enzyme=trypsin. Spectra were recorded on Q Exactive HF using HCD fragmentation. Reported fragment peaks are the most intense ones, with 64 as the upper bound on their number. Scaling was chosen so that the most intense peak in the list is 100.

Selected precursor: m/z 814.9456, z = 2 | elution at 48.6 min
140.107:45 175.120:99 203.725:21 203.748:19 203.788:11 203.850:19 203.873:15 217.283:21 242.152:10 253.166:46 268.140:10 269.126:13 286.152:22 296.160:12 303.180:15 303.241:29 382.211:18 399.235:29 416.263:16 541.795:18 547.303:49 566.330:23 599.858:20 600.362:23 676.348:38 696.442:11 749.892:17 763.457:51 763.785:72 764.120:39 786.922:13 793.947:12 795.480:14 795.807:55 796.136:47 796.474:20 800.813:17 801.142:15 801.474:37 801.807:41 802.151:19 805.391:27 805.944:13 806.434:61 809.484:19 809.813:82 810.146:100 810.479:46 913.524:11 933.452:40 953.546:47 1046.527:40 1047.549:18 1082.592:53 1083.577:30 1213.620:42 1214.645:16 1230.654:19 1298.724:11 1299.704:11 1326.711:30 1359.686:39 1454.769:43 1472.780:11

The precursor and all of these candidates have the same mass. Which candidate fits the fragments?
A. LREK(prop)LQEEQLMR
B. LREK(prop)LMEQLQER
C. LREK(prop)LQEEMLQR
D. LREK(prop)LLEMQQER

The answer is C, LREK(prop)LQEEMLQR. Matched b and y ions: 14 for A, 8 for B, 18 for C and 8 for D.

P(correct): 90%
Peak assignments: 175.12: y1, 242.15: int LQ, 253.17: b2-NH3, 286.15: y2-NH3, 303.18: y2, 382.21: b3-NH3, 399.24: b3, 416.26: y3, 541.80: b8++, 547.30: y4, 566.33: b4-NH3, 676.35: y5, 696.44: b5, 749.89: y11-NH3++, 805.39: y6, 805.94: precursor-H2O++, 806.43: precursor-NH3++, 933.45: y7, 953.55: b7, 1046.53: y8, 1082.59: b8, 1213.62: b9, 1230.65: y9, 1298.72: a10, 1326.71: b10, 1359.69: y10, 1454.77: b11